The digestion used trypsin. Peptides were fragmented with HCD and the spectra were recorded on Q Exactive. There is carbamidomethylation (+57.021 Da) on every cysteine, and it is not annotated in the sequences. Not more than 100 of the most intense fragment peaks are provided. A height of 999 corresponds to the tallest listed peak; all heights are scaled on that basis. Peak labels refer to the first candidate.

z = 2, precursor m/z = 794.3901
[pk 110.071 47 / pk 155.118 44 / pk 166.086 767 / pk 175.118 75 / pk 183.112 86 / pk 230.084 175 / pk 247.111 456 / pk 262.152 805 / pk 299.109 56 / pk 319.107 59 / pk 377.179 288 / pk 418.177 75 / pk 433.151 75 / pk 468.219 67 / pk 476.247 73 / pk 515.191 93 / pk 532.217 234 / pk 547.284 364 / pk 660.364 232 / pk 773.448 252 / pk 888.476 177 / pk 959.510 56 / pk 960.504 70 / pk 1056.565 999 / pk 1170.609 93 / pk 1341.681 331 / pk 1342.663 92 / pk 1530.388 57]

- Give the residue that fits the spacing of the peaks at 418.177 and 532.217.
  Spacing 114.040 -> asparagine (N), residue mass 114.043.

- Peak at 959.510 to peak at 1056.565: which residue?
  Subtraction gives 97.055, which matches the residue mass of proline (P) (97.053).

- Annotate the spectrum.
  - y1 +R, 175.118
- y2 +S, 262.152
- y3 +D, 377.179
- y4 +V, 476.247
- y5 +A, 547.284
- y6 +L, 660.364
- y7 +L, 773.448
- y8 +D, 888.476
- y9 +A, 959.510
- y10 +P, 1056.565
- y11 +N, 1170.609
- y13 +GN, 1341.681
- b2 +VM(+15.99), 247.111
- b4 +GN, 418.177
- b5 +N, 532.217
- b2-CH4SO, 183.112
- b5-CH4SO, 468.219
- b5-NH3, 515.191
- internal-M(+15.99)GN, 319.107
- internal-M(+15.99)GNN, 433.151

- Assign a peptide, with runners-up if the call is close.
  VM(+15.99)GNNPADLLAVDSR, near certain